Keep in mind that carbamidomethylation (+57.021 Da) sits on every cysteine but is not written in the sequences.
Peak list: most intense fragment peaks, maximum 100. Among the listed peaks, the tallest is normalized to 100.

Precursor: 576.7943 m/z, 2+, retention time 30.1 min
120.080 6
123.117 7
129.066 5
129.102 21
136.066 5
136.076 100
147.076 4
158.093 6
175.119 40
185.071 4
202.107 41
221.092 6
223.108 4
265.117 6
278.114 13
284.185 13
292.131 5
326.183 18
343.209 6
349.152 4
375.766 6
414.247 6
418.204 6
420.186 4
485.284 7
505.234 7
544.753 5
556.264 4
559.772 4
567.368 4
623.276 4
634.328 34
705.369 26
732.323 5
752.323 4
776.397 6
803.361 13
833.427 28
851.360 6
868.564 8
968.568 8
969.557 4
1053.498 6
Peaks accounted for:
int. GA: 129.066
a2: 129.102
Imm-Y: 136.076
y1-NH3: 158.093
y1: 175.119
int. GY: 221.092
int. GYG: 278.114
int. YGA: 292.131
y3-NH3: 326.183
y3: 343.209
int. GYGA: 349.152
y4: 414.247
y6: 634.328
y7: 705.369
y8: 776.397
y9: 833.427
Best hit: VGYGAAGYAPAR
Match confidence: confident
Mods: none; Molecular formula: C52H77N15O15; Error: +1.5 ppm; Intensity explained: 62%; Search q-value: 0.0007; Neutral mass: 1151.574 Da

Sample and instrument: In terms of species, the sample is from Arabidopsis thaliana. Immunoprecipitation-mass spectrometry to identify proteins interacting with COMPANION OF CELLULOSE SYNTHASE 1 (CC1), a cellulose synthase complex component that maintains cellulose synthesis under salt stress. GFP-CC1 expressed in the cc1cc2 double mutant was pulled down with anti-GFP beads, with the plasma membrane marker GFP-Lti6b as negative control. Recorded for this sample: material: seedlings; time: 10 days growth; medium: liquid half-strength Murashige and Skoog with 1% sucrose; extract: microsomal fraction, anti-GFP immunoprecipitation. Protease: trypsin. Acquired on Q Exactive HF with HCD.